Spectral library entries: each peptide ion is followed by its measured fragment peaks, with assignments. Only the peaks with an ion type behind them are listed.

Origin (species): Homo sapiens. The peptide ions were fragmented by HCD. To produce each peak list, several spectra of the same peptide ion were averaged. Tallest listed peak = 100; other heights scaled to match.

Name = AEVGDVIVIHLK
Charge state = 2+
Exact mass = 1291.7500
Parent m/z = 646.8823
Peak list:
102.056 / 16 "E immonium";
110.072 / 12 "H immonium";
129.103 / 32 "y1-H2O";
130.087 / 12 "y1-NH3";
147.113 / 16 "y1";
157.098 / 7 "internal VG";
173.092 / 55 "a2";
201.087 / 100 "b2";
201.124 / 26 "internal EV-CO";
211.107 / 7 "internal EV-H2O";
229.119 / 5 "internal EV";
251.151 / 14 "internal IH";
260.197 / 11 "y2";
272.124 / 28 "internal VGD";
300.156 / 11 "b3";
350.220 / 6 "internal VIH";
357.178 / 5 "b4";
371.193 / 9 "internal VGDV";
385.209 / 7 "internal GDVI";
397.256 / 41 "y3";
463.304 / 9 "internal IVIH";
472.204 / 10 "b5";
497.309 / 5 "y9++";
510.341 / 28 "y4";
546.844 / 9 "y10++";
571.273 / 5 "b6";
609.409 / 34 "y5";
722.494 / 50 "y6";
821.562 / 19 "y7";
936.588 / 15 "y8";
993.611 / 65 "y9";
1092.679 / 26 "y10"
$$$$
Probability correct: 99%